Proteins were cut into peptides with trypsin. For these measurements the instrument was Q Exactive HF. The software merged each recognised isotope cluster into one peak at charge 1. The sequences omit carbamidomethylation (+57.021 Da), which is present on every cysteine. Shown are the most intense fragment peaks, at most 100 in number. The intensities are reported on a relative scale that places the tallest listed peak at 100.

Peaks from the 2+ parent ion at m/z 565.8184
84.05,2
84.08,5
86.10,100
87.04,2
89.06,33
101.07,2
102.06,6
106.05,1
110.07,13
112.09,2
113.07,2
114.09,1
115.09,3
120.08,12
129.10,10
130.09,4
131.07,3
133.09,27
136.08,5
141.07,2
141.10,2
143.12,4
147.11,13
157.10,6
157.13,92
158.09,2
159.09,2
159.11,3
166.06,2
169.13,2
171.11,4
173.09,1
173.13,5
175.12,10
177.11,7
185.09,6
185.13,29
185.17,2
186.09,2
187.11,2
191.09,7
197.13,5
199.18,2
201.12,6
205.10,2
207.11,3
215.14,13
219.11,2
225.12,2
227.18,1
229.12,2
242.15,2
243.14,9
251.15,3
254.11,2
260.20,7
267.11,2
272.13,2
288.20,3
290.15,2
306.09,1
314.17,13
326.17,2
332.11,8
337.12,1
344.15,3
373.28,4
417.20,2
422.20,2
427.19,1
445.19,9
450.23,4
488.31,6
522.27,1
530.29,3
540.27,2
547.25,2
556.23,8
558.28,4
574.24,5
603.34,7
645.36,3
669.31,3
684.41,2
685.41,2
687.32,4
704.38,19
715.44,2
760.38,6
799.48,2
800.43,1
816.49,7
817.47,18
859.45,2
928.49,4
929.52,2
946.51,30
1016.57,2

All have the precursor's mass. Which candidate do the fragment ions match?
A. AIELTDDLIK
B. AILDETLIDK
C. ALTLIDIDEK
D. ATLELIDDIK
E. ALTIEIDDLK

A, AIELTDDLIK. Matching the b and y ions to the spectrum gives 10 for A, 4 for B, 3 for C, 4 for D and 5 for E.

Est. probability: 99%
What each peak is: [(147.11, "y1"), (260.20, "y2"), (373.28, "y3"), (488.31, "y4"), (603.34, "y5"), (704.38, "y6"), (817.47, "y7"), (946.51, "y8"), (185.13, "b2"), (314.17, "b3"), (129.10, "y1-H2O"), (130.09, "y1-NH3"), (157.13, "a2"), (197.13, "internal LT-H2O"), (199.18, "internal LI-CO"), (201.12, "internal DL-CO"), (215.14, "internal LT"), (225.12, "internal IE-H2O"), (227.18, "internal LI"), (229.12, "internal DL"), (243.14, "internal IE"), (332.11, "internal TDD"), (344.15, "internal DDL"), (445.19, "internal LTDD"), (84.05, "immonium E-H2O"), (84.08, "immonium K-NH3"), (86.10, "immonium L/I"), (102.06, "immonium E")]